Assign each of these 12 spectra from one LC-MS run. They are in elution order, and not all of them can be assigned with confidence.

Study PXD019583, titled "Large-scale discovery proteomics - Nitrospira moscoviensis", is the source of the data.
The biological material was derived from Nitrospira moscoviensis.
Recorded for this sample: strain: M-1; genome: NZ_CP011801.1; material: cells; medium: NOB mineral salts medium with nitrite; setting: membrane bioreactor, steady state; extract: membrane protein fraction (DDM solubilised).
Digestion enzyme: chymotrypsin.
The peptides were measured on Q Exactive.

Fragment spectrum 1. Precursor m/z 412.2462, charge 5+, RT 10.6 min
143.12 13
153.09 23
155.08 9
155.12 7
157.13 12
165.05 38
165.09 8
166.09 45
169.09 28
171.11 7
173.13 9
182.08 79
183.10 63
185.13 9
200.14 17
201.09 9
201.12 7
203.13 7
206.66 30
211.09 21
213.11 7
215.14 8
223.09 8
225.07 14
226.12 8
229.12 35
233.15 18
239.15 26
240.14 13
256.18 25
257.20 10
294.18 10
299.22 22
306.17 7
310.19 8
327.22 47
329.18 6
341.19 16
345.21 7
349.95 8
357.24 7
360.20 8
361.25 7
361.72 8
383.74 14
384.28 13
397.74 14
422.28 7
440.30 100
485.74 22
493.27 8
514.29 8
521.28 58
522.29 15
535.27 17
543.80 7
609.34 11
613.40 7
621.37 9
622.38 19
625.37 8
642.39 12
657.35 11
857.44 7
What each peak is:
233.15,y2
361.25,y3
609.34,y11++
341.19,y16^5
215.14,y2-H2O
Suggested sequence: VKKVQSAVAEKKAEEAKTL
Certainty: 0.60
Runners-up: none of these (confidence 0.40)

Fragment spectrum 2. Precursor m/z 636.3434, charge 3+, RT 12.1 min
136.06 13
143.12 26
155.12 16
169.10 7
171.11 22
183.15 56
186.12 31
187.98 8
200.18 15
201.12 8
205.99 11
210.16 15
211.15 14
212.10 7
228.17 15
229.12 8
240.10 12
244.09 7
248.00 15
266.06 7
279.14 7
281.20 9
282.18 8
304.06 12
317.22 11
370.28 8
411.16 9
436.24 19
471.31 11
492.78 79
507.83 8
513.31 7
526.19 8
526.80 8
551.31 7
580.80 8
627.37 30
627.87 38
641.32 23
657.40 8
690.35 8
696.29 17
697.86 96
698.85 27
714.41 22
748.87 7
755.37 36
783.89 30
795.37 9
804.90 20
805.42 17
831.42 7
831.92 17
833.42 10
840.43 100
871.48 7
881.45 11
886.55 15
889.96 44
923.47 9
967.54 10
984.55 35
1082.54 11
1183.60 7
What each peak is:
714.41,y6
984.55,y8
492.78,y8++
697.86,y12++
755.37,y13++
804.90,y14++
840.43,y15++
889.96,y16++
228.17,b2
513.31,b5
967.54,y8-NH3
1183.60,y10-NH3
831.42,y15-H2O++
831.92,y15-NH3++
881.45,y16-NH3++
210.16,b2-H2O
211.15,b2-NH3
281.20,b3-H2O
282.18,b3-NH3
200.18,a2
143.12,int. VA-CO
171.11,int. VA
411.16,int. DGHT
Suggested sequence: KVAVDGHTDNRPIRSEL
Certainty: 0.90
Mass error: +3.3 ppm
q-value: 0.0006

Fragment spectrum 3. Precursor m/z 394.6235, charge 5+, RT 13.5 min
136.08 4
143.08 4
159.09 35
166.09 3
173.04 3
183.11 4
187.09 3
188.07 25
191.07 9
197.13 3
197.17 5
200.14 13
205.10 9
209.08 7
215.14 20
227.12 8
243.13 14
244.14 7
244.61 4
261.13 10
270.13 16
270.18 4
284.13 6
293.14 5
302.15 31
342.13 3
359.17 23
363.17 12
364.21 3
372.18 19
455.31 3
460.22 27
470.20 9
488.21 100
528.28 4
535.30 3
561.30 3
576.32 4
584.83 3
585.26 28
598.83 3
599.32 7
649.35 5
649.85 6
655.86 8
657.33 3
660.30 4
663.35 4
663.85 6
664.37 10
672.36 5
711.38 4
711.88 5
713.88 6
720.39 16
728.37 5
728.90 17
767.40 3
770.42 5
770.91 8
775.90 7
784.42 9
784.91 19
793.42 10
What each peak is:
664.37,y11++
728.90,y12++
793.42,y13++
143.08,b2
784.42,b8
243.13,y2-NH3
372.18,y3-NH3
528.28,y4-NH3
584.83,y9-NH3++
655.86,y11-NH3++
720.39,y12-NH3++
784.91,y13-NH3++
767.40,b8-NH3
455.31,int. ARVK
Suggested sequence: AAKLEEAARVKQEREQL
Certainty: 0.90
Mass error: +3.0 ppm
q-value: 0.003

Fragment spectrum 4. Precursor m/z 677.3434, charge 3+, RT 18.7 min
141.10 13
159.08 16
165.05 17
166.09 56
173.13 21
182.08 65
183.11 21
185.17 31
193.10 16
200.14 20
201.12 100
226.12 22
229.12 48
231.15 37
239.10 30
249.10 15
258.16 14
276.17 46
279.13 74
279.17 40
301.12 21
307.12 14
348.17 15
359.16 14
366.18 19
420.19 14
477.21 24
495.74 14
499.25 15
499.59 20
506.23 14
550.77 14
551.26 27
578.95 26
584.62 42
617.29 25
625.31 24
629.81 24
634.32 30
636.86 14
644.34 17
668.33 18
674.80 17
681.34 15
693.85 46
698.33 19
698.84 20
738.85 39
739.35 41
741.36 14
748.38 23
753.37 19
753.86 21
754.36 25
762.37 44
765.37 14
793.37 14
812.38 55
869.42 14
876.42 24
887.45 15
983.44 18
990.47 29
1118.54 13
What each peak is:
166.09,y1
279.17,y2
644.34,y5
276.17,b2
634.32,b5
762.37,b6
629.81,b10++
693.85,b11++
876.42,b14++
869.42,y7-H2O
258.16,b2-H2O
617.29,b5-NH3
753.37,b12-H2O++
753.86,b12-NH3++
359.16,int. KDD
366.18,int. HLD
625.31,int. PQRDQ
754.36,b12-NH3++ isotope
Suggested sequence: KFKDDQPQRDQHLDLF
Certainty: 0.90
Mass error: +3.3 ppm
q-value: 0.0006

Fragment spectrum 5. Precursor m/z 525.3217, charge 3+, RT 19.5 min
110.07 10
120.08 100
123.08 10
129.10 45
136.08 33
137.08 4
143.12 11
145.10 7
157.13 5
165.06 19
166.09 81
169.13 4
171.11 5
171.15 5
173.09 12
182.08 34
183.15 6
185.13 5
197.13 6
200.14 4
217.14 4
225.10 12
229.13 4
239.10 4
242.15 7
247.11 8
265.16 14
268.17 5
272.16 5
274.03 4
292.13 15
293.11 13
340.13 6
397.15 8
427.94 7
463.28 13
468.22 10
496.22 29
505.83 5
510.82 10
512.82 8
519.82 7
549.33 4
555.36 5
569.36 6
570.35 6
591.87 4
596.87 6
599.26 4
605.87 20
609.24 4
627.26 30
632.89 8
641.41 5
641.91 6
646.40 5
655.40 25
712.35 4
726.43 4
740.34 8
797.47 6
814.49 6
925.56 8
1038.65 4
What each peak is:
166.09,y1
265.16,y2
185.13,b2
726.43,b7
797.47,b8
925.56,b9
463.28,b9++
1038.65,b10
519.82,b10++
570.35,b11++
605.87,b12++
510.82,b10-H2O++
596.87,b12-H2O++
646.40,b13-H2O++
157.13,a2
272.16,a3
143.12,int. AV-CO
145.10,int. TA-CO
171.11,int. AV
173.09,int. TA
200.14,int. AK
120.08,immonium F
Suggested sequence: LADRAKAAKITAVVF
Certainty: 0.99
Mass error: +5.1 ppm
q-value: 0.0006

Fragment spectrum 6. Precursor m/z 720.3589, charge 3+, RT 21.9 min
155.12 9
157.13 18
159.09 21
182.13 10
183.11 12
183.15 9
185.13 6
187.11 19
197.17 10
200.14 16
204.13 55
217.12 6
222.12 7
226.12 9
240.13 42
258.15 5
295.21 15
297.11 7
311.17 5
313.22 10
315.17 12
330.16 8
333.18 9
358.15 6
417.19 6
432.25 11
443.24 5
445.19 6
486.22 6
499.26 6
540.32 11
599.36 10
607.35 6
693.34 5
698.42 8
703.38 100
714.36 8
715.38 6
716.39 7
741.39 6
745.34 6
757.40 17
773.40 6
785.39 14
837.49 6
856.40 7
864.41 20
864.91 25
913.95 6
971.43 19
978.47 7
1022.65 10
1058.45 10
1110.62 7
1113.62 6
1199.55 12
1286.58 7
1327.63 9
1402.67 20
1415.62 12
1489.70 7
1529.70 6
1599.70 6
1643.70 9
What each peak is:
204.13,y2
333.18,y3
432.25,y4
1402.67,y12
1489.70,y13
200.14,b2
313.22,b3
757.40,b8
693.34,b13++
864.41,b16++
913.95,b17++
978.47,b18++
187.11,y2-NH3
315.17,y3-H2O
182.13,b2-H2O
183.11,b2-NH3
295.21,b3-H2O
714.36,precursor-H2O+++
358.15,int. GGGW
499.26,int. DRVQ
159.09,immonium W
864.91,b16++ isotope
Suggested sequence: KALGGGWSPEMDRVQDVEKG
Certainty: 0.90
Mass error: +3.3 ppm
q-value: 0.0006

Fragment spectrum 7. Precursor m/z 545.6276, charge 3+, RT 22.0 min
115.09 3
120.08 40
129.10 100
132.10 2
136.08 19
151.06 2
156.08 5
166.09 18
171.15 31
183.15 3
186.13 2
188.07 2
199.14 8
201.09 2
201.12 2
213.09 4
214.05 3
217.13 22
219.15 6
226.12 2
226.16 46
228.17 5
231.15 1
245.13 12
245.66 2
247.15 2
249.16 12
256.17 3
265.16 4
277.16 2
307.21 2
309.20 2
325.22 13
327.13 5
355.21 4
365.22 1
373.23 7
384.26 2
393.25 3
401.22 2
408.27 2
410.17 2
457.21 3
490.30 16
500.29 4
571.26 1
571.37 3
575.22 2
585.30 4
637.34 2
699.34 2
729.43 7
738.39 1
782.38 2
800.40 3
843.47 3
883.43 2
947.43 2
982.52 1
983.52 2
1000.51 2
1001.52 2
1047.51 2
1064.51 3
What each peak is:
166.09,y1
265.16,y2
393.25,y3
490.30,y4
245.66,y4++
637.34,y5
738.39,y6
1064.51,y9
199.14,b2
247.15,y2-H2O
1000.51,y9-CH4SO
171.15,a2
325.22,int. VKP
327.13,int. PDN
373.23,int. KPF
457.21,int. PFPD
120.08,immonium F
Suggested sequence: VVKPFPDNTM[Oxidation]PKVF
Certainty: 0.99
Mass error: +4.4 ppm
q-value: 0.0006

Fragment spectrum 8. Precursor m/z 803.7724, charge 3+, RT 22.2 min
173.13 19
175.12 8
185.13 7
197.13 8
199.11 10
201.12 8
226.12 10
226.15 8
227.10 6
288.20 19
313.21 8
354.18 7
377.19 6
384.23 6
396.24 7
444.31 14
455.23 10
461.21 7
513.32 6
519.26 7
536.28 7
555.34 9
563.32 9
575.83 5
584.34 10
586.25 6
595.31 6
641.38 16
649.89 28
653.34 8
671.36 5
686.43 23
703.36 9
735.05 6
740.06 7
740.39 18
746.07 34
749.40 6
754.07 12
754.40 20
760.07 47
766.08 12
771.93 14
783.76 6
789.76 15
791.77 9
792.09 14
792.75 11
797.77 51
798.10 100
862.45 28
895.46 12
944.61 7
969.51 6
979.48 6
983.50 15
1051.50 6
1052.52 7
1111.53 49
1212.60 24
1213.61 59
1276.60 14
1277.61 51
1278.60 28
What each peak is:
288.20,y2
444.31,y3
686.43,y5
649.89,y11++
396.24,b3
653.34,b6
895.46,b8
1111.53,b10
862.45,b16++
983.50,b18++
555.34,y4-H2O
641.38,y11-NH3++
749.40,b7-NH3
979.48,b9-NH3
797.77,precursor-H2O+++
798.10,precursor-NH3+++
Suggested sequence: [Gln->pyro-Glu]-QKRAGELETDAARAKDLERRL
Certainty: 0.90
Mass error: +2.9 ppm
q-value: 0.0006

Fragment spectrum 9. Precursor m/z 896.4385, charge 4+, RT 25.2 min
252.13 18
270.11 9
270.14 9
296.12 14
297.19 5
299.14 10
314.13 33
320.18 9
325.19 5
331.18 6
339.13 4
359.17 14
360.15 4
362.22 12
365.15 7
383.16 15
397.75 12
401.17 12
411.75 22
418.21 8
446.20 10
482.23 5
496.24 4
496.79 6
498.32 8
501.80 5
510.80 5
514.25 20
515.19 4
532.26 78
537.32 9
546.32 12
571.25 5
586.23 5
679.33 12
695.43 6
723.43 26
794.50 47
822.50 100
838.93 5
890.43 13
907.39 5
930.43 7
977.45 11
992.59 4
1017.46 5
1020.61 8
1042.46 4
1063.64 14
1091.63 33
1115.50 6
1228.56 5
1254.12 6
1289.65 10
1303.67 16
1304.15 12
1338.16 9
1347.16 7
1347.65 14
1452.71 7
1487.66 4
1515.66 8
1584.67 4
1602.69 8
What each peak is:
320.18,y3
532.26,y5
679.33,y6
890.43,y8
498.32,b5
723.43,b8
362.22,b8++
822.50,b9
411.75,b9++
510.80,b11++
1091.63,b12
546.32,b12++
838.93,b18++
1254.12,b27++
1347.16,b29++
1452.71,b31++
514.25,y5-H2O
501.80,b11-H2O++
537.32,b12-H2O++
1338.16,b29-H2O++
695.43,a8
794.50,a9
1063.64,a12
252.13,int. PTA-H2O
270.11,int. PDG
270.14,int. PTA
296.12,int. PDT-H2O
299.14,int. SPN
314.13,int. PDT
325.19,int. PGAV
359.17,int. PNF
401.17,int. PDTS
446.20,int. SPNF
482.23,int. PTAPD
515.19,int. PDGMN
571.25,int. PNFPD
586.23,int. PDGMNA
1347.65,b29++ isotope
Suggested sequence: AKRAAPGAVPTAPDGMNASGSEGREAGVSPNFPDTSL
Certainty: 0.90
Mass error: +2.2 ppm
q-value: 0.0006

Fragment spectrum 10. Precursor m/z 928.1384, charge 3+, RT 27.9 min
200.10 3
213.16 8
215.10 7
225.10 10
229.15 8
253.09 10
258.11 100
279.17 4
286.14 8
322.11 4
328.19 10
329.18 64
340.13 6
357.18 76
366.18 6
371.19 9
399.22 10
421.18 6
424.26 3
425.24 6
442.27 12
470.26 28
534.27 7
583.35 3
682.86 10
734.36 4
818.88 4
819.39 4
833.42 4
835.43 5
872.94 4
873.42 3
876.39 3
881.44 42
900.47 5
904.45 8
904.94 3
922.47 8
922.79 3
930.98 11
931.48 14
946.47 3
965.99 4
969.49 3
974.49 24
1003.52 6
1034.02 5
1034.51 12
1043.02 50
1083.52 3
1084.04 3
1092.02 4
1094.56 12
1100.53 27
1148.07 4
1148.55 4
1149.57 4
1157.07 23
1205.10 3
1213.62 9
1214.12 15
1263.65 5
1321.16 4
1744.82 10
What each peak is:
279.17,y2
1094.56,y9
682.86,y11++
881.44,y15++
930.98,y16++
974.49,y17++
1043.02,y18++
1100.53,y19++
1157.07,y20++
1213.62,y21++
258.11,b3
357.18,b4
470.26,b5
583.35,b6
835.43,b8
922.47,b9
965.99,y17-NH3++
1034.02,y18-H2O++
1034.51,y18-NH3++
1092.02,y19-NH3++
1148.07,y20-H2O++
1148.55,y20-NH3++
1205.10,y21-NH3++
904.45,b9-H2O
1003.52,b10-H2O
329.18,a4
442.27,a5
213.16,int. VI
215.10,int. DV
225.10,int. HS
253.09,int. DH
286.14,int. ADV
322.11,int. DHS-H2O
328.19,int. DVI
340.13,int. DHS
366.18,int. IDH
399.22,int. ADVI
534.27,int. YRDV
931.48,y16++ isotope
Suggested sequence: AADVIIDHSVPGNENRPNYRDVALF
Certainty: 0.90
Mass error: +3.6 ppm
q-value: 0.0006

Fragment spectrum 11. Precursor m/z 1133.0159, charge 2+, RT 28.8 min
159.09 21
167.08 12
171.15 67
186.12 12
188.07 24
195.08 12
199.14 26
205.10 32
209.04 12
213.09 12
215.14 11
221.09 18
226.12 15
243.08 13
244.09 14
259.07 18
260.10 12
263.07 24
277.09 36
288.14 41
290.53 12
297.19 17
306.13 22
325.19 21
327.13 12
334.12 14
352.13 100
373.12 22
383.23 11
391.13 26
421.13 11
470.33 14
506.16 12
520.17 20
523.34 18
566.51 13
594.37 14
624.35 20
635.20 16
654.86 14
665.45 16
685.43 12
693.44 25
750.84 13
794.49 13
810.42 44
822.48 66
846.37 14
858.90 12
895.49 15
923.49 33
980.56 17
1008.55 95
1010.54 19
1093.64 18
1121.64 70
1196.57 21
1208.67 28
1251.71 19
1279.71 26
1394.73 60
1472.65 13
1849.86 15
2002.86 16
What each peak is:
205.10,y1
352.13,y2
199.14,b2
594.37,b6
693.44,b7
822.48,b8
1008.55,b10
1121.64,b11
1208.67,b12
1279.71,b13
1394.73,b14
288.14,y2-CH4SO
334.12,y2-H2O
171.15,a2
794.49,a8
980.56,a10
1093.64,a11
1251.71,a13
244.09,int. EN
259.07,int. M[Oxidation]E-H2O
263.07,int. DM[Oxidation]
277.09,int. M[Oxidation]E
373.12,int. M[Oxidation]EN-H2O
391.13,int. M[Oxidation]EN
506.16,int. DM[Oxidation]EN
520.17,int. M[Oxidation]ENE
624.35,int. PARAVE
159.09,immonium W
Suggested sequence: VVPARAVEGEISADM[Oxidation]ENEM[Oxidation]W
Certainty: 0.99
Mass error: +3.7 ppm
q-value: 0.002

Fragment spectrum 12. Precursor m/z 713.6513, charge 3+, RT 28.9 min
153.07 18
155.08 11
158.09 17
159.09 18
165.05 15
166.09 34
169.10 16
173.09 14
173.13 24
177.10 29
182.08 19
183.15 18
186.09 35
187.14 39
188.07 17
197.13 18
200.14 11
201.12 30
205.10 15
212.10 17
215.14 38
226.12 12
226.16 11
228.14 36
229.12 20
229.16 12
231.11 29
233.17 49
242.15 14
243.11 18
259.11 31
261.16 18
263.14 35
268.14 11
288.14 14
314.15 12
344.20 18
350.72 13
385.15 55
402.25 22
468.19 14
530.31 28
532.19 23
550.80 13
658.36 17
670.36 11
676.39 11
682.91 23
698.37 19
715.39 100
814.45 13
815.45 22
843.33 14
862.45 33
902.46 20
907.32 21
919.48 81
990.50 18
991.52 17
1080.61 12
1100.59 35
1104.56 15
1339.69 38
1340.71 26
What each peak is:
402.25,y3
530.31,y4
658.36,y5
715.39,y6
862.45,y7
919.48,y8
990.50,y9
1104.56,y10
259.11,b2
907.32,b9
228.14,y2-H2O
229.12,y2-NH3
698.37,y6-NH3
902.46,y8-NH3
385.15,b4-H2O
532.19,b5-H2O
843.33,b9-CH4SO
231.11,a2
288.14,a3
243.11,int. NAG
314.15,int. GQQ
Suggested sequence: [Gln->pyro-Glu]-QFGSM[Oxidation]GDNAGANAGFGQQRNL
Certainty: 0.99
Mass error: +4.0 ppm
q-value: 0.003